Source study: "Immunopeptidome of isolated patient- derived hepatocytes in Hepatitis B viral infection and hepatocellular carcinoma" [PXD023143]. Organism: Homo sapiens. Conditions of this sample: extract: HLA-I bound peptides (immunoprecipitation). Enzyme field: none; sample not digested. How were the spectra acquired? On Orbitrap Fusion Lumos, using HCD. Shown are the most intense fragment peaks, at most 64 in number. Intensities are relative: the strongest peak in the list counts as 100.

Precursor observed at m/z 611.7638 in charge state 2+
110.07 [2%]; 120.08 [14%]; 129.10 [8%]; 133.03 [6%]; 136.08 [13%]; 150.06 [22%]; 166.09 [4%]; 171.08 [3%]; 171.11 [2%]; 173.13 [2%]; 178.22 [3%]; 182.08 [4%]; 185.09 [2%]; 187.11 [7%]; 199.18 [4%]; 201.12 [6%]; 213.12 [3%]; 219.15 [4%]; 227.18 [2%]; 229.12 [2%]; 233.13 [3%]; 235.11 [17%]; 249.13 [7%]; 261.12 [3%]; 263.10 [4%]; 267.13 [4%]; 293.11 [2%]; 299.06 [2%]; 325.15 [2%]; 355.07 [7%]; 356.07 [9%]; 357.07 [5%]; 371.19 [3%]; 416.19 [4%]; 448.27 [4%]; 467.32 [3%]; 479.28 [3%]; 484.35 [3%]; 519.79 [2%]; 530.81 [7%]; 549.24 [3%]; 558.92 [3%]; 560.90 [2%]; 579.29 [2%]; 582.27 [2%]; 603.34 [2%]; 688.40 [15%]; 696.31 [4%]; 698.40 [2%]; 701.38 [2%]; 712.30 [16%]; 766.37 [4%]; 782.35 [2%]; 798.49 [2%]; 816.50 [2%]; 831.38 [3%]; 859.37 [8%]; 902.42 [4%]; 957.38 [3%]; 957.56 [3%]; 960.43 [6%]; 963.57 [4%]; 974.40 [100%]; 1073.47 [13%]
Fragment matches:
| m/z | ion |
|---|---|
| 120.08 | imm. F |
| 136.08 | imm. Y |
| 150.06 | y1 |
| 235.11 | a2 |
| 249.13 | y2 |
| 263.10 | b2 |
| 549.24 | RNYD internal |
| 582.27 | b4 |
| 696.31 | b5 |
| 831.38 | a6 |
| 859.37 | b6 |
| 957.38 | b7-NH3 |
| 960.43 | y7 |
| 974.40 | b7 |
| 1073.47 | b8 |
Possible sequences: {"DFYRNYDVM": "99%"}
Molecular formula: C55H75N13O17S
Error: +0.5 ppm
Backbone bonds with an ion: 6 of 8
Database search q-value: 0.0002
Protein: Cytochrome c oxidase subunit 6C (COX6C, P09669)
Taxon: Homo sapiens
Measured neutral mass: 1221.513 Da
Order not fixed by the main ion series: D1-F2, Y3-R4